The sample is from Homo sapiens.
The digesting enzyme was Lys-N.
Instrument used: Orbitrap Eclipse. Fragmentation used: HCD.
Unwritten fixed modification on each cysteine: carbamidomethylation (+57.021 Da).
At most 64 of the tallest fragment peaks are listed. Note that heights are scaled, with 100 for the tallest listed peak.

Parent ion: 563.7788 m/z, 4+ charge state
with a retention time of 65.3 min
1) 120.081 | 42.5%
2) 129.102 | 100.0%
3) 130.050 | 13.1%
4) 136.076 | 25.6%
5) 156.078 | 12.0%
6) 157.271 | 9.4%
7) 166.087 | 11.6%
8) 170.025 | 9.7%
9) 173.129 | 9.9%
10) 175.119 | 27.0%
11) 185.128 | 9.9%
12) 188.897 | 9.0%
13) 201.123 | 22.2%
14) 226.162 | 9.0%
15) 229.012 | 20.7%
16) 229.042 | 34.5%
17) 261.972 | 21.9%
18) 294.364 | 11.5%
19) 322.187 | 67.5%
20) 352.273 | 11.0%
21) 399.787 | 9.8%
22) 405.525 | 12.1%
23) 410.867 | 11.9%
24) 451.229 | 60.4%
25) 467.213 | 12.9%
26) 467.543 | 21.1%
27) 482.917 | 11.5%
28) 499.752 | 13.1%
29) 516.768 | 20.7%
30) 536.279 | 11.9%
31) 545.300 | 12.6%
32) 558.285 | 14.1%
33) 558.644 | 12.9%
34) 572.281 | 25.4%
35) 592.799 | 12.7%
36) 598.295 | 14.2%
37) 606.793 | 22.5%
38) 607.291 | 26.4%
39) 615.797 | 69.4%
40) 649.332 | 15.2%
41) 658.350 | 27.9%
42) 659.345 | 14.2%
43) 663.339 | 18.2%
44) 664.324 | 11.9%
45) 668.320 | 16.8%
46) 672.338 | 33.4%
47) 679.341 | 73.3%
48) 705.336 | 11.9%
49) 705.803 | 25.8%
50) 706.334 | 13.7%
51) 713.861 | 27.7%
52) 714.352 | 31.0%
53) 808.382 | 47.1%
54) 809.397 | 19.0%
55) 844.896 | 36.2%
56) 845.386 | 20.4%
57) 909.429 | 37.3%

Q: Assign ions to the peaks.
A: 120.08 Imm-F; 173.13 internal SL-CO; 175.12 y1; 201.12 internal SL; 322.19 y2; 410.87 b10+++; 451.23 y3; 572.28 b9++; 606.79 b10-H2O++; 607.29 b10-H2O++ isotope; 615.80 b10++; 663.34 b11-H2O++; 672.34 b11++; 679.34 y5; 713.86 b12-H2O++; 714.35 b12-NH3++; 808.38 y6; 844.90 b14++; 909.43 y7

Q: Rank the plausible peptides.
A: KVDLENRCQSLTEDLEFR [secure]

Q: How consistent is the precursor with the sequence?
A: Calculated m/z: 563.7799; error: -1.9 ppm.

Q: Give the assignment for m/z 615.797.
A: m/z 615.797 is b10++: the first 10 residues (KVDLENRCQS), charge 2+.

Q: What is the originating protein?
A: Lamin-B1 (LMNB1, P20700), residues 191 to 208.

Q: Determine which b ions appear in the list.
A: b9, b10, b11 and b14.